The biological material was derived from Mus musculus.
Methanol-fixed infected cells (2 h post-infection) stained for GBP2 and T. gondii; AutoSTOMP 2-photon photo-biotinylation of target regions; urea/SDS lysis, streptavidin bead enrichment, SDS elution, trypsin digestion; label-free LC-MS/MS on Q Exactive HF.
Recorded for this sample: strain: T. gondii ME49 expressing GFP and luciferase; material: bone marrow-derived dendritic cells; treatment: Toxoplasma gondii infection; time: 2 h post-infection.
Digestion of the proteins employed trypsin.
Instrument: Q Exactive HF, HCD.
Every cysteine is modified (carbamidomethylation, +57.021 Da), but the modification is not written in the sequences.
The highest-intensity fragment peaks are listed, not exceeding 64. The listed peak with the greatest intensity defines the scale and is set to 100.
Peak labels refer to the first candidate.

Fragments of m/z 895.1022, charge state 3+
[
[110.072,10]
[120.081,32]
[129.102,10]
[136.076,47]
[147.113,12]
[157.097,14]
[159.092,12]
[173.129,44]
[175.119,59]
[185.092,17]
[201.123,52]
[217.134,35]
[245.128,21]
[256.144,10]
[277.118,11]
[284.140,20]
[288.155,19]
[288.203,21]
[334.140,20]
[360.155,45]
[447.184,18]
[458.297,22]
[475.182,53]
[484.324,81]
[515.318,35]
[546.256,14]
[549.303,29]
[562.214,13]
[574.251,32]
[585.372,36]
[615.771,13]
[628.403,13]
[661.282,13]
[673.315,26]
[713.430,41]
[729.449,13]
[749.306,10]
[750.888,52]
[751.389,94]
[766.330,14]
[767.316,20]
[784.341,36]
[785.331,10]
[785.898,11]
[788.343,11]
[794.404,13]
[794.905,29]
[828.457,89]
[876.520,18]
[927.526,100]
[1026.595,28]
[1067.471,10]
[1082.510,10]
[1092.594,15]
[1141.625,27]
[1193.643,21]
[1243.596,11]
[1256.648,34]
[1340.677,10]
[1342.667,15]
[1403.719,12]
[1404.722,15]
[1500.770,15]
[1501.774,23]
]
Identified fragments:
147.113,y(1) +K
458.297,y(4) +PTI
515.318,y(5) +G
628.403,y(6) +L
729.449,y(7) +T
876.520,y(8) +F
1092.594,y(10) +SE
1193.643,y(11) +T
1340.677,y(12) +M(ox)
784.341,b(7)
1067.471,b(9) +PW
615.771,b(10)²⁺ +Y
129.102,y(1)-H2O
766.330,b(7)-H2O
767.316,b(7)-NH3
110.072,H immonium
120.081,F immonium
136.076,Y immonium
159.092,W immonium
Best hit: QGTHCTVPWYIM(ox)TSEFTLGPTIK [0.99]
Formula: C121H183N29O36S2
Calculated mass: 2682.2822 Da
Precursor error: +1.0 ppm
Bonds covered: 12 of 22
From protein: UDP-N-acetylhexosamine pyrophosphorylase-like protein 1 (Uap1l1, Q3TW96)
Residues: 157-179
Organism: Mus musculus
Neutral mass: 2682.285 Da
Further peaks fit a co-eluting peptide: SLSPFDDVVDQTPVIR/2 at m/z 894.46, with y(1) 175.119, b(2) 201.123, b(3) 288.155, y(2) 288.203, y(4) 484.324, y(5) 585.372, y(6) 713.430, y(7) 828.457, y(8) 927.526, y(9) 1026.595, y(10) 1141.625, y(11) 1256.648, y(12) 1403.719, y(13) 1500.770